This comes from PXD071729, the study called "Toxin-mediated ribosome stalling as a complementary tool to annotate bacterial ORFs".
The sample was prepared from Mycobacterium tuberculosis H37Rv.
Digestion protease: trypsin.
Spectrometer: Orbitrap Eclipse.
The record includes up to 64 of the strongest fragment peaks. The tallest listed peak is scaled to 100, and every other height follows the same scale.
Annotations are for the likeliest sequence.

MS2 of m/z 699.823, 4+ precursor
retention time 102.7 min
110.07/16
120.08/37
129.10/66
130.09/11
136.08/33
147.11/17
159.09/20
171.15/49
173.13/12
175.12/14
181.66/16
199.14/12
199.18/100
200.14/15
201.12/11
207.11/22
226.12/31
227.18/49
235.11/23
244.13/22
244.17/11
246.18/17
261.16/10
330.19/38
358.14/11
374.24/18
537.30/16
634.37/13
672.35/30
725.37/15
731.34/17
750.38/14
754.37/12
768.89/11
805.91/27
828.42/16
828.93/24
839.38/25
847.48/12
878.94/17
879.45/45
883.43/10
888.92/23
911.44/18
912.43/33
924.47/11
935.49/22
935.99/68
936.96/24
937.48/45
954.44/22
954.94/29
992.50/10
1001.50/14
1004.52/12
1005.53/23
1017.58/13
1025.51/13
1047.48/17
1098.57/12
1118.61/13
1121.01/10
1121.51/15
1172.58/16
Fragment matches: y1 +K = 147.11, y3 +NI = 374.24, y4 +Y = 537.30, y8 = 1001.50, y12++ = 731.34, y14++ +SE = 839.38, y15++ +V = 888.92, y16++ +M = 954.44, y17++ +W = 1047.48, y18++ +F = 1121.01, b2 +VV = 199.14, y1-H2O = 129.10, y1-NH3 = 130.09, y9-NH3 = 1121.51, a2 = 171.15, internal DNQ = 358.14, imm(H) = 110.07, imm(F) = 120.08, imm(Y) = 136.08, imm(W) = 159.09, y16++ M+1 = 954.94
Interpretation: VVDNQFWMVSEHGEHSDYVYNIK [0.98]
Modified residues: none
Chemical formula: C126H178N32O39S
Theoretical neutral mass: 2795.2650 Da
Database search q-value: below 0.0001
Order not fixed by the main ion series: D3-Q5, S10-E11, H12-H15, S16-V19, N21-I22